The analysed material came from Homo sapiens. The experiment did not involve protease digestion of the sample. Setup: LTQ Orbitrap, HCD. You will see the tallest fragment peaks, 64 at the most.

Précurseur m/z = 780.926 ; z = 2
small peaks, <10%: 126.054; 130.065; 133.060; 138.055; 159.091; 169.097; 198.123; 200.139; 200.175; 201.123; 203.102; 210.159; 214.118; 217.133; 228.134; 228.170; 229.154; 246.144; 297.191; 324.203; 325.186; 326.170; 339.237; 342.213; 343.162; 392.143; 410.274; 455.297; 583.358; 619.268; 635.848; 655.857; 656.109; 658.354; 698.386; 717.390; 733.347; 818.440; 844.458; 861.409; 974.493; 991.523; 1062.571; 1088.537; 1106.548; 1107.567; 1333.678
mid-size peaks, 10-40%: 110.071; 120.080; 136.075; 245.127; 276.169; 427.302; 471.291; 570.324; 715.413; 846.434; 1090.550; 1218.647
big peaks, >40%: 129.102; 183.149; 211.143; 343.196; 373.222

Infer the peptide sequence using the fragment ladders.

Precursor (2+) at m/z 780.926: neutral mass 1559.837 Da.

Reading the y ions from the C-terminus, with water plus a proton (19.018) as the start:
y1 133.060: +114.042 = N
y2 246.144: +113.084 = L/I
y3 343.196: +97.052 = P
y4 471.291: +128.095 = K
y6 715.413: +244.122 = a gap, perhaps F + P, or L/I + M
y7 844.458: +129.045 = E
y8 991.523: +147.065 = F
y9 1106.548: +115.025 = D
y11 1333.678: +227.130 = a gap, perhaps A + R, or L/I + N, or Q + V
Intact peptide (MH+) less the final y ion: 227.17 = a gap, perhaps K + V

Beginning at a proton (1.007), read the b ions from the N-terminus:
b2 228.170: +227.163 = a gap, perhaps K + V
b3 342.213: +114.043 = N
b4 455.297: +113.084 = L/I
b5 570.324: +115.027 = D
b6 717.390: +147.066 = F
b7 846.434: +129.044 = E
b9 1090.550: +244.116 = a gap, perhaps F + P, or L/I + M
b10 1218.647: +128.097 = K
Final b -> MH+ less water: 324.19 = an unassigned stretch

Partial sequence: <gap 227.163>NLDFE<gap 244.116>KPLN. L stands for leucine or isoleucine, which have the same mass.

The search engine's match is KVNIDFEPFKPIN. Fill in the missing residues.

The gap of 227.163 is KV, calculated 227.163.
The gap of 244.116 is PF, calculated 244.121.
Whole peptide: calculated 1559.835 Da, measured 1559.837.

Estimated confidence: 0.99
What each peak is:
120.080 immonium F
133.060 y1
200.175 a2
210.159 b2-H2O
211.143 b2-NH3
214.118 int VN
217.133 int PF-CO
228.134 y2-H2O
228.170 b2
245.127 int PF
246.144 y2
276.169 int FK
324.203 b3-H2O
325.186 b3-NH3
326.170 y3-NH3
339.237 int KPI
342.213 b3
343.162 int NID
343.196 y3
373.222 int PFK
392.143 int DFE
427.302 a4
455.297 b4
471.291 y4
570.324 b5
583.358 int PFKPI
658.354 b11²⁺
698.386 y6-NH3
715.413 y6
717.390 b6
818.440 a7
844.458 y7
846.434 b7
974.493 y8-NH3
991.523 y8
1088.537 y9-H2O
1090.550 b9
1106.548 y9
1218.647 b10
1333.678 y11